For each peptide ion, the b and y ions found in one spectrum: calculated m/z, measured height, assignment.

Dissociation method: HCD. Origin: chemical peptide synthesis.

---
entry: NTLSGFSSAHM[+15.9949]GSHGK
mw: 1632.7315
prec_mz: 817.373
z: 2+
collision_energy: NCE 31
msms:
  204.134: 20  # y2
  216.098: 100  # b2
  329.182: 38  # b3
  485.247: 13  # y5
  507.725: 11  # y10^2+
  632.282: 19  # y6
  653.286: 57  # y13^2+
  709.828: 48  # y14^2+
  769.341: 13  # y7
  927.410: 22  # y9
  1014.442: 61  # y10
  1218.532: 17  # y12
  1305.564: 78  # y13

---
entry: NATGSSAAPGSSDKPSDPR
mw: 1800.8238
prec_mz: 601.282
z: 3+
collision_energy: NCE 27
msms:
  175.119: 2  # y1
  186.087: 15  # b2
  272.172: 100  # y2
  287.135: 6  # b3
  431.188: 2  # b5
  571.775: 9  # y11^2+
  589.258: 2  # b7
  607.294: 3  # y12^2+
  642.813: 5  # y13^2+
  686.329: 8  # y14^2+
  729.845: 4  # y15^2+
  758.355: 21  # y16^2+
  765.837: 3  # b17^2+
  808.879: 32  # y17^2+
  1142.544: 6  # y11

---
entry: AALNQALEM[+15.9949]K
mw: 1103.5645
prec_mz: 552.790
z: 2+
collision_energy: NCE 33
msms:
  143.081: 52  # b2
  147.113: 17  # y1
  256.166: 23  # b3
  294.148: 58  # y2
  370.208: 11  # b4
  423.191: 39  # y3
  425.210: 11  # y7^2+
  481.752: 11  # y8^2+
  498.267: 7  # b5
  536.275: 56  # y4
  569.304: 3  # b6
  607.312: 75  # y5
  735.371: 39  # y6
  849.413: 100  # y7
  962.498: 28  # y8

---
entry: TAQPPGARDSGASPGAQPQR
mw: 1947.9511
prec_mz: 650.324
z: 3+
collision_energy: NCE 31
msms:
  173.092: 9  # b2
  175.119: 1  # y1
  301.151: 5  # b3
  377.204: 11  # y7^2+
  400.230: 3  # y3
  420.720: 2  # y8^2+
  528.289: 1  # y4
  599.326: 1  # y5
  656.347: 3  # y6
  727.858: 3  # y15^2+
  753.400: 8  # y7
  776.385: 20  # y16^2+
  824.911: 100  # y17^2+
  840.432: 1  # y8
  888.940: 5  # y18^2+
  1196.565: 2  # b13